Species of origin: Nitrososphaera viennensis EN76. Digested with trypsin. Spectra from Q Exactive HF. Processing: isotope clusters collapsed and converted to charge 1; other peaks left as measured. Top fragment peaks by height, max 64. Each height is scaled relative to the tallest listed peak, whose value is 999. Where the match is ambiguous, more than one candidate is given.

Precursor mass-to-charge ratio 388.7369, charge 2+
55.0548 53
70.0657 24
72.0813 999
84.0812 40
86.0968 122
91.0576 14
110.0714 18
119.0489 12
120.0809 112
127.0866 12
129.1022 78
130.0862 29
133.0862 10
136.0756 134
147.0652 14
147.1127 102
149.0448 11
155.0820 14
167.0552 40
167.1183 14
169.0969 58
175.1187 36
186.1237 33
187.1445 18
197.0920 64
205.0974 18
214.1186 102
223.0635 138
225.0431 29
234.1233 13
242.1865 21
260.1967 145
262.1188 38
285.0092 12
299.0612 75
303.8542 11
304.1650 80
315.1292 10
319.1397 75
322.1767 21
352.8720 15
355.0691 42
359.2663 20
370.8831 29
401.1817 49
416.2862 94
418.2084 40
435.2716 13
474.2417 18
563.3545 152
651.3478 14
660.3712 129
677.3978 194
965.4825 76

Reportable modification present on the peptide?
No reportable modification.

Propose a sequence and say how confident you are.
VNFGVLK [0.99]

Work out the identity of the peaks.
72.0813 -> immonium V, 84.0812 -> immonium K-NH3, 86.0968 -> immonium L/I, 120.0809 -> immonium F, 129.1022 -> y1-H2O, 130.0862 -> y1-NH3, 147.1127 -> y1, 186.1237 -> a2, 197.0920 -> b2-NH3, 205.0974 -> int FG, 214.1186 -> b2, 234.1233 -> int NF-CO, 242.1865 -> y2-H2O, 260.1967 -> y2, 262.1188 -> int NF, 304.1650 -> int FGV, 319.1397 -> int NFG, 359.2663 -> y3, 401.1817 -> b4-NH3, 416.2862 -> y4, 418.2084 -> b4, 563.3545 -> y5, 660.3712 -> y6-NH3, 677.3978 -> y6

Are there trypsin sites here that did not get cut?
None were missed.

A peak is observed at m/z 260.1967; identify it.
The identity of the m/z 260.1967 peak is y2: the last 2 residues (LK), charge 1+.

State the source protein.
Uncharacterized protein (NVIE_005910, A0A060HGU1), residues 954 to 960.